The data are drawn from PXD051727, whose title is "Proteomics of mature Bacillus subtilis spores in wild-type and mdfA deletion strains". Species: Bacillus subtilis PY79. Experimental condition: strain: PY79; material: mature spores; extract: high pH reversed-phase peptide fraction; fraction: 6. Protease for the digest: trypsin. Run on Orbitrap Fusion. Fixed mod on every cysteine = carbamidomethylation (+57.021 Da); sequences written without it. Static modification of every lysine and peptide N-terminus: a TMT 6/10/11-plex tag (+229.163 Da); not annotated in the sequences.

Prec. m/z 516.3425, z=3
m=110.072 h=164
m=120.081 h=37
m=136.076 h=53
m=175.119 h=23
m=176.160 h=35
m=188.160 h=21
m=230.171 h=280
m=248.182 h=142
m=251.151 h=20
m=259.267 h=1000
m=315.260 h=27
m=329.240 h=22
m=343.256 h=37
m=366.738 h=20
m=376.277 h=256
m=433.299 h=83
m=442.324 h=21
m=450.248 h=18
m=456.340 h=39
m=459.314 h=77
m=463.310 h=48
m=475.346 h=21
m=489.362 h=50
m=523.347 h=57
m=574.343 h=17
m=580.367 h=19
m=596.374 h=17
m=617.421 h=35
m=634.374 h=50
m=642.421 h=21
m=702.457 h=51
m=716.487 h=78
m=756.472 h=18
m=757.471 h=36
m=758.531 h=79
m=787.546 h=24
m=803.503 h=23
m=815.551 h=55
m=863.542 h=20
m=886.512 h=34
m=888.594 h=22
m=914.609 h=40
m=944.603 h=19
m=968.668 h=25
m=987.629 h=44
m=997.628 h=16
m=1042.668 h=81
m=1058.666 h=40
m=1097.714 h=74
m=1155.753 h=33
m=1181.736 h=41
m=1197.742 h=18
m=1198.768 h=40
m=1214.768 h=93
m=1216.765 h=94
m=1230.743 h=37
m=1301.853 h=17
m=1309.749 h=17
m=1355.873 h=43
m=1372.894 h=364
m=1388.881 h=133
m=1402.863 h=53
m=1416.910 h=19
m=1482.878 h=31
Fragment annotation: 376.277 y1; 489.362 y2; 702.457 b2; 803.503 b3; 987.629 b5; 1058.666 b6; 230.171 cleaved tag
Assignment: KDTLAAIK
Est. probability: 90%
Modifications: only the fixed ones | Elemental formula: C62[13C]12H130N13[15N]3O18 | Precursor mass error: -0.4 ppm | Share of listed intensity explained: 16% | Cleavages seen: 5 of 7 | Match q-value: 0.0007 | From protein: ABC transporter glutamine-binding protein GlnH (glnH, O34563) | Protein positions: 36-43 | Organism: Bacillus subtilis | Precursor neutral mass: 1546.006 Da